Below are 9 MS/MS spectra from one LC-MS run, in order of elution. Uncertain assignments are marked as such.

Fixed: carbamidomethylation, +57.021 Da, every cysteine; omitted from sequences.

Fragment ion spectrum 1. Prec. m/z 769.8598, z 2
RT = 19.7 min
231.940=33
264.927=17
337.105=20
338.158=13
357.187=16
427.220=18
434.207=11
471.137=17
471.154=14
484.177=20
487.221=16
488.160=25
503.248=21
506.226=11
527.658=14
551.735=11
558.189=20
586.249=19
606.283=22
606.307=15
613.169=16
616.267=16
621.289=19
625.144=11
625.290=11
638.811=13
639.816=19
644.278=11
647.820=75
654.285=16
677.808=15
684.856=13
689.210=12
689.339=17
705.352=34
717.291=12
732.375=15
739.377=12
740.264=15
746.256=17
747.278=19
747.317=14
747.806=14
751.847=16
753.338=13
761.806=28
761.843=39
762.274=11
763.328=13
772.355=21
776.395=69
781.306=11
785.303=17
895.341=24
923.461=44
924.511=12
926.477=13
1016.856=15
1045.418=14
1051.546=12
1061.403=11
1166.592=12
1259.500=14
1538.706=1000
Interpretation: EDQDKFAVTSQN(+0.98)R
Confidence in the match: fair
Runners-up: EDQDKFAVTSQ(+0.98)NR [speculative]
Fragment matches, assuming the first: 1538.706 (prec), 647.820 (y11^2+), 776.395 (y7), 923.461 (y8), 705.352 (y6), 488.160 (b4), 606.283 (y5), 471.137 (b4-NH3), 616.267 (b5), 487.221 (y4-H2O), 638.811 (y11-H2O^2+), 763.328 (b6), 1051.546 (y9), 1166.592 (y10), 625.290 (b11^2+)

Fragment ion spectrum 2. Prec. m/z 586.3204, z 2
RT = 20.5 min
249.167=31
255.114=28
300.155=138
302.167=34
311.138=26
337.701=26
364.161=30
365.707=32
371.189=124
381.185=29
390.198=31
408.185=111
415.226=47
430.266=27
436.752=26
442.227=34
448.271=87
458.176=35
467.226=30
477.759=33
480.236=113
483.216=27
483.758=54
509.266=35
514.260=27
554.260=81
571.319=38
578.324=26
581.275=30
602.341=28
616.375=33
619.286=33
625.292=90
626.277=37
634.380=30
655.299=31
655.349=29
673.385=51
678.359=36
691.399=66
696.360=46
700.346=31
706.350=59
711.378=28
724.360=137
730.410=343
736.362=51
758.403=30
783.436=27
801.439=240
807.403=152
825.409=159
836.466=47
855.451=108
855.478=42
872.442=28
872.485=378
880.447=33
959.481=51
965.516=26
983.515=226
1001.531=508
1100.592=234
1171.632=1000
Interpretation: unknown

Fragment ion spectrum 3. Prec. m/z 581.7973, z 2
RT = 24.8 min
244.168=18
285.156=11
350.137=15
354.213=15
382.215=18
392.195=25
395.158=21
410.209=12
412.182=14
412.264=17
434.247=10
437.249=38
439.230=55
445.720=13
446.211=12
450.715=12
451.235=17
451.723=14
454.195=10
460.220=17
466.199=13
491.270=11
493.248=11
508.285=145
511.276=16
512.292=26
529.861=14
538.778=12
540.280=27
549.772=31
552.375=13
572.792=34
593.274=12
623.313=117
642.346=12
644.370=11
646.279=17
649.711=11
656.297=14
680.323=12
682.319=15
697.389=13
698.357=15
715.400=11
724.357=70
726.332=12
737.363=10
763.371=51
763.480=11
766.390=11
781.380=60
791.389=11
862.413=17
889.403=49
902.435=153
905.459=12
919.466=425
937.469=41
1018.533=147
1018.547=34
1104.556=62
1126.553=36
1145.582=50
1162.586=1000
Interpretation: no reliable match

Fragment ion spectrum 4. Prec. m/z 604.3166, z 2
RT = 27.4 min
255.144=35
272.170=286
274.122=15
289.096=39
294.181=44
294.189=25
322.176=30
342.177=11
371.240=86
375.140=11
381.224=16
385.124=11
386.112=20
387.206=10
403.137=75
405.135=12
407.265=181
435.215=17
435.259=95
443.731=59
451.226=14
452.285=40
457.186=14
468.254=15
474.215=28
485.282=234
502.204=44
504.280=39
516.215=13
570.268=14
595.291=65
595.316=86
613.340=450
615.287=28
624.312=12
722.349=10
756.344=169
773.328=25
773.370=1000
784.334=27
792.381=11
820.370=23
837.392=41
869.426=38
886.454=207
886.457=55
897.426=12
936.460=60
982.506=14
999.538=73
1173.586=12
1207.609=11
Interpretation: (-18.01)-EPIICQNVPR
Confidence in the match: fair
Fragment matches: 773.370 (y6), 613.340 (y5), 272.170 (y2), 485.282 (y4), 407.265 (a4), 756.344 (y6-NH3), 435.259 (b4), 371.240 (y3), 403.137 (CQN internal), 999.538 (y8), 595.291 (b5), 936.460 (b8), 443.731 (y7^2+), 886.457 (y7), 294.181 (a3), 502.204 (CQNV internal), 837.392 (b7), 289.096 (CQ internal), 869.426 (y7-NH3), 255.144 (y2-NH3), 322.176 (b3), 820.370 (b7-NH3), 435.215 (y7-NH3^2+), 468.254 (y4-NH3), 274.122 (IC internal), 982.506 (y8-NH3), 342.177 (QNV internal), 387.206 (IIC internal)

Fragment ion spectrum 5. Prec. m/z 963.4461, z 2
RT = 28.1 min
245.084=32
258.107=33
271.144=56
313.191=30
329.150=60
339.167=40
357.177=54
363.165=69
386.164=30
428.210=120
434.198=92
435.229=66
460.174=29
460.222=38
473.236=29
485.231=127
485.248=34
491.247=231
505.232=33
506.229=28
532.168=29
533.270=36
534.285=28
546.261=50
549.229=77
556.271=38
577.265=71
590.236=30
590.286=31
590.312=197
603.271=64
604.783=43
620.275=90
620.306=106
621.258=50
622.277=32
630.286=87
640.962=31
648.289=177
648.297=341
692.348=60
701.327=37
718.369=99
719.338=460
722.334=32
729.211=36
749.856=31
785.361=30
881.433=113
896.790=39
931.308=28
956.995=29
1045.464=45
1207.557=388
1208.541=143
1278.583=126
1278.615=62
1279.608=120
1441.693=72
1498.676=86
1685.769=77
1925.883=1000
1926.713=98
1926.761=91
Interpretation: AAVDAGYAPNDYQVGQ(+0.98)TGK
Confidence in the match: good
Chemical formula: C83H124N22O31
Calculated mass: 1924.8803 Da
Backbone bonds with an ion: 9 of 18
Fragment matches: 1925.883 (prec), 719.338 (b8), 1207.557 (y11), 648.297 (b7), 491.247 (y5), 590.312 (y6), 1208.541 (b12), 485.231 (b6), 1278.583 (y12), 428.210 (b5), 881.433 (y8), 620.306 (a7), 718.369 (y7), 630.286 (b7-H2O), 1498.676 (y14), 363.165 (AGYA internal), 357.177 (b4), 1045.464 (b11), 339.167 (b4-H2O), 701.327 (b8-H2O), 749.856 (y14^2+), 785.361 (y15^2+), 473.236 (y5-H2O)

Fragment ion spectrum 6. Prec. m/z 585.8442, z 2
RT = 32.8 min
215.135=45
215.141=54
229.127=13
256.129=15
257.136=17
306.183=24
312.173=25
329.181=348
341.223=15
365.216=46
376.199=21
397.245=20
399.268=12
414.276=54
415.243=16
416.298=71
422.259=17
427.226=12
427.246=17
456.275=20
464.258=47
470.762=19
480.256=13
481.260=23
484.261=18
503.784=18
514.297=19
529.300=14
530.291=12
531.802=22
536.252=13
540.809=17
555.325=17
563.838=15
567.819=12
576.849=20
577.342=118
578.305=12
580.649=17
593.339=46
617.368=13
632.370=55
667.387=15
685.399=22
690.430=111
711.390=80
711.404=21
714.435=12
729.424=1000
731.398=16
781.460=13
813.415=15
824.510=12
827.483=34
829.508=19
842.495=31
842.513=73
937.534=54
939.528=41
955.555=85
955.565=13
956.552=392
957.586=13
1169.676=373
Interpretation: LTQHLLAFAR isolated at M+1
Confidence in the match: fair
Fragment matches: 956.552 (y8 iso1), 1169.676 (prec), 577.342 (y5), 690.430 (y6), 955.555 (y8), 215.141 (b2), 464.258 (y4), 593.339 (b5), 827.483 (y7), 376.199 (y3-NH3), 229.127 (y2-NH3), 480.256 (b4)

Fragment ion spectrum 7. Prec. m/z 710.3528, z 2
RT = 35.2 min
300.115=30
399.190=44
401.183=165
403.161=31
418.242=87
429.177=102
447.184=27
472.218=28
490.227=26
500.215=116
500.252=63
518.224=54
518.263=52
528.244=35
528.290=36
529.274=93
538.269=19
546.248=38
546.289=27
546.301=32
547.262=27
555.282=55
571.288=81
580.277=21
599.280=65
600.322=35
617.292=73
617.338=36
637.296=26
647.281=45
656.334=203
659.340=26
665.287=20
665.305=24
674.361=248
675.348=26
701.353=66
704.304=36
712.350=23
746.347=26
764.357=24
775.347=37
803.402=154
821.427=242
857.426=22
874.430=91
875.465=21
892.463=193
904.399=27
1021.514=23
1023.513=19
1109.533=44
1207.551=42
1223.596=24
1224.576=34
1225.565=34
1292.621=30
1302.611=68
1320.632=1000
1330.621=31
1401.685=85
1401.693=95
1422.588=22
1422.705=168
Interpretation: VPD(-18.01)SFAFGAQSVGR
Confidence in the match: speculative
Runners-up: VPDS(-18.01)FAFGAQSVGR [speculative]
Fragment matches, assuming the first: 1320.632 (y13), 674.361 (y7), 821.427 (y8), 892.463 (y9), 803.402 (y8-H2O), 500.215 (PD(-18.01)SFA internal), 429.177 (PD(-18.01)SF internal), 529.274 (y5-NH3), 418.242 (y4), 571.288 (a6), 1302.611 (y13-H2O), 701.353 (prec-H2O^2+), 599.280 (b6), 500.252 (a5), 555.282 (y11-NH3^2+), 647.281 (PD(-18.01)SFAF internal), 1109.533 (y11-NH3), 528.290 (y5-H2O), 617.338 (y6), 528.244 (b5), 546.301 (y5), 403.161 (D(-18.01)SFA internal), 746.347 (b7), 1223.596 (y12), 1021.514 (y10-H2O)

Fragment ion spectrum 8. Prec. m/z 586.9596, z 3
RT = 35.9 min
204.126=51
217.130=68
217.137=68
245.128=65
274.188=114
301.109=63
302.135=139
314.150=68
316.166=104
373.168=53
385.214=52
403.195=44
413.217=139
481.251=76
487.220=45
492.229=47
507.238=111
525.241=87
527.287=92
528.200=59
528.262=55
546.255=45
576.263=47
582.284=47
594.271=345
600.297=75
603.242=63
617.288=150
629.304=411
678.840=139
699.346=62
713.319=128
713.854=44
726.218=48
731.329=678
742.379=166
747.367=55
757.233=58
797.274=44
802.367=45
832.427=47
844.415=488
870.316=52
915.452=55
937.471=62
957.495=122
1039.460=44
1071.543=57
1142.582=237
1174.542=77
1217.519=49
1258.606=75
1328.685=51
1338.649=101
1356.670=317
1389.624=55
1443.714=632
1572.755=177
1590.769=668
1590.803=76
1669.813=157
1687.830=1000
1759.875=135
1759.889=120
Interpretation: APFSVDANLLHSSSEGK
Confidence in the match: firm
Chemical formula: C76H119N21O27
Calculated mass: 1757.8584 Da
Backbone bonds with an ion: 13 of 16
Specificity: one end was not made by the enzyme
Fragment matches: 1687.830 (y16), 731.329 (y7), 1590.769 (y15), 1443.714 (y14), 844.415 (y8), 629.304 (y12^2+), 594.271 (y6), 1356.670 (y13), 1142.582 (y11), 1572.755 (y15-H2O), 1669.813 (y16-H2O), 617.288 (b6), 678.840 (y13^2+), 302.135 (SVD internal), 713.319 (y7-H2O), 957.495 (y9), 507.238 (y5), 316.166 (b3), 1338.649 (y13-H2O), 245.128 (PF internal), 1071.543 (y10), 915.452 (b9), 373.168 (SVDA internal), 576.263 (y6-H2O), 546.255 (PFSVD internal), 802.367 (b8), 403.195 (b4), 713.854 (b14^2+)

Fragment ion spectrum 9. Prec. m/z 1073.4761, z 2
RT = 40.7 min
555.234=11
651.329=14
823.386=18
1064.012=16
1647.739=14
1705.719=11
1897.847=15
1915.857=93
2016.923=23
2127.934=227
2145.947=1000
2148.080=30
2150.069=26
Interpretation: ETPIGDEEDSHLGDFIEDK
Confidence in the match: good
Chemical formula: C91H136N22O38
Calculated mass: 2144.9386 Da
Backbone bonds with an ion: 5 of 18
Specificity: one end was not made by the enzyme
Fragment matches: 2145.947 (prec), 1915.857 (y17), 2016.923 (y18), 823.386 (y7), 1897.847 (y17-H2O), 651.329 (y5), 1705.719 (y15)

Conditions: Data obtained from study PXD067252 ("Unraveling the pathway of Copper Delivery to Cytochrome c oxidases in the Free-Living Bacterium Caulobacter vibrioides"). Organism of origin: Caulobacter vibrioides NA1000. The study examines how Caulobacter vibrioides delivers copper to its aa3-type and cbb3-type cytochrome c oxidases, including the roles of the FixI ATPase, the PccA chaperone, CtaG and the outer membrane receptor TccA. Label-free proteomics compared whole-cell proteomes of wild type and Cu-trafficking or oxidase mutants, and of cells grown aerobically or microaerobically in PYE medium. The sample: strain: NA1000; material: whole cells. The peptides come from proteins digested with trypsin. Instrument for these spectra: timsTOF Pro.